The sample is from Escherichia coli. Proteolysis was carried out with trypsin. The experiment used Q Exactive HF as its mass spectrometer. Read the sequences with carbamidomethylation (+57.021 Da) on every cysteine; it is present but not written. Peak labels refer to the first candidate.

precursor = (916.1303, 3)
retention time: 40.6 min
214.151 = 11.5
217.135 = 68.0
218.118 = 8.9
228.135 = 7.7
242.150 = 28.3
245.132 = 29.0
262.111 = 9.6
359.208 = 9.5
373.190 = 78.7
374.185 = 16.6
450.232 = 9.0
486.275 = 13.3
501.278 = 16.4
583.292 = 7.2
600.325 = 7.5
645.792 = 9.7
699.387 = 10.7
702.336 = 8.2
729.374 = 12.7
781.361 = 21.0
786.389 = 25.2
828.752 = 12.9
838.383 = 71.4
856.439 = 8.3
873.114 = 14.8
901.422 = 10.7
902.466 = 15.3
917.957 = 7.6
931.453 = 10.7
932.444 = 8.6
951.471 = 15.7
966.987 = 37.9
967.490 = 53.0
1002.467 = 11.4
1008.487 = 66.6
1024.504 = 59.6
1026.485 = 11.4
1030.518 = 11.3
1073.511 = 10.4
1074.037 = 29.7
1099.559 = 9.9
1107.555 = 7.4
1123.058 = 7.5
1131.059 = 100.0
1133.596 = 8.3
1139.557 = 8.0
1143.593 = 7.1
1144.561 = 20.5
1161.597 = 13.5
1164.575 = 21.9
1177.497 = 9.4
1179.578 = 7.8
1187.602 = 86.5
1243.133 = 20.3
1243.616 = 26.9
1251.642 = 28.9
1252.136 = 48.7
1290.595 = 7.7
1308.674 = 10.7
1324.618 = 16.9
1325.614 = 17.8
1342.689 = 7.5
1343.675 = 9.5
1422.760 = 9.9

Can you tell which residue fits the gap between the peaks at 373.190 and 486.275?
A residue mass of 113.084, that of leucine or isoleucine (L/I), matches the observed gap of 113.085.

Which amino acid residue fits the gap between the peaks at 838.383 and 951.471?
Difference 113.088, in line with leucine or isoleucine (L/I) (residue mass 113.084).

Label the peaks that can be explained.
217.135 (a2) | 228.135 (internal LN) | 242.150 (internal LQ) | 245.132 (b2) | 373.190 (b3) | 486.275 (b4) | 583.292 (b5-NH3) | 600.325 (b5) | 699.387 (b6) | 781.361 (y6) | 838.383 (y7) | 902.466 (y16^2) | 951.471 (y8) | 966.987 (y17^2) | 967.490 (y17^2 M+1) | 1008.487 (y9) | 1024.504 (y18^2) | 1074.037 (y19^2) | 1099.559 (b9) | 1107.555 (y10) | 1131.059 (y20^2) | 1164.575 (y11) | 1179.578 (b10-NH3) | 1187.602 (y21^2) | 1243.133 (y22-NH3^2) | 1251.642 (y22^2) | 1252.136 (y22^2 M+1) | 1324.618 (y12) | 1325.614 (y12 M+1) | 1422.760 (b12)

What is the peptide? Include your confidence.
MLQLNVDERPLICGVGLGGYWAER
Match probability: 99%

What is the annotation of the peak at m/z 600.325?
The ion b5 accounts for m/z 600.325: the first 5 residues (MLQLN), charge 1+.

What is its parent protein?
UPF0227 protein YcfP (ycfP, P0A8E3), residues 53 to 76.

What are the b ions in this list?
b2, b3, b4, b5, b6, b9 and b12.

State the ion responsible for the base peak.
The m/z 1131.059 peak is y20^2, meaning the last 20 residues (NVDERPLICGVGLGGYWAER), charge 2+.